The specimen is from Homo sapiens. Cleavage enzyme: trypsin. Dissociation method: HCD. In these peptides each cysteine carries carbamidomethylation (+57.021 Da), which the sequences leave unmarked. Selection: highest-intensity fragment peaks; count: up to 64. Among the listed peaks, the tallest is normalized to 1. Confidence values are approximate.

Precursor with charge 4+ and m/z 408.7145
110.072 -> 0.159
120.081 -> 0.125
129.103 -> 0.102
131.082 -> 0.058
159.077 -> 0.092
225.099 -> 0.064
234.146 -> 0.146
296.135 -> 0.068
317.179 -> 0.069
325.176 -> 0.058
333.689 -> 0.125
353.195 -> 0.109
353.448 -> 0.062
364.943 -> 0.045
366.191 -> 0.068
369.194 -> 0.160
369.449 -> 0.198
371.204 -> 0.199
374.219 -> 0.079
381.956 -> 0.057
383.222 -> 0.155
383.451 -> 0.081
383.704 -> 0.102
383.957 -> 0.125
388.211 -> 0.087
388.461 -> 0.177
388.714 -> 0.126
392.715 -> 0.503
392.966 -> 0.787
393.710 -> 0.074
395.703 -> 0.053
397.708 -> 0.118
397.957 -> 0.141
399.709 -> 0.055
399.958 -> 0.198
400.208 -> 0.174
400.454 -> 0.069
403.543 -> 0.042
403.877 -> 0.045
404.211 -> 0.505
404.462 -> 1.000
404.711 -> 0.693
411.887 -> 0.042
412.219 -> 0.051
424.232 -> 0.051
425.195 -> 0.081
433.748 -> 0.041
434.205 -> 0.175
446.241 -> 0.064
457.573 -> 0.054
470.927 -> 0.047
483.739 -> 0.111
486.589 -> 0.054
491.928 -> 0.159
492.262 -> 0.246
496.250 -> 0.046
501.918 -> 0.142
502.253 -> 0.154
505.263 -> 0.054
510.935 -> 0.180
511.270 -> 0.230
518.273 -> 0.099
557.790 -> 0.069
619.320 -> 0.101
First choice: TGHKNKVTM[Oxidation]TFHSK (prob. 99%)
Modifications: oxidation on M9; Calculated monoisotopic mass: 1630.8250 Da; Precursor mass error: +2.4 ppm; Share of listed intensity explained: 72%; Cleavages seen: 11 of 13; Protein: Cysteine dioxygenase type 1 (CDO1, Q16878); Residues: 171-184; Organism: Homo sapiens; Neutral mass: 1630.829 Da
Peak identities:
  110.072 imm H
  120.081 imm F
  129.103 y1-18
  131.082 a2
  159.077 b2
  225.099 int(HS)
  234.146 y2
  296.135 b3
  325.176 b6-17^2+
  333.689 b6^2+
  353.195 y3-18
  371.204 y3
  374.219 b7-18^2+
  383.222 b7^2+
  383.451 y13^4+
  383.704 y13^4+ 13C
  383.957 y13^4+ 13C2
  392.715 prec-64^4+
  392.966 prec-64^4+ 13C
  403.543 y10^3+
  403.877 y10^3+ 13C
  404.211 prec-18^4+
  404.462 prec-17^4+
  404.711 prec-17^4+ 13C
  424.232 b4
  433.748 b8^2+
  434.205 y7^2+
  446.241 y11^3+
  483.739 y8^2+
  491.928 y12^3+
  492.262 y12^3+ 13C
  510.935 y13^3+
  511.270 y13^3+ 13C
  518.273 y4
  557.790 b10^2+
  619.320 y5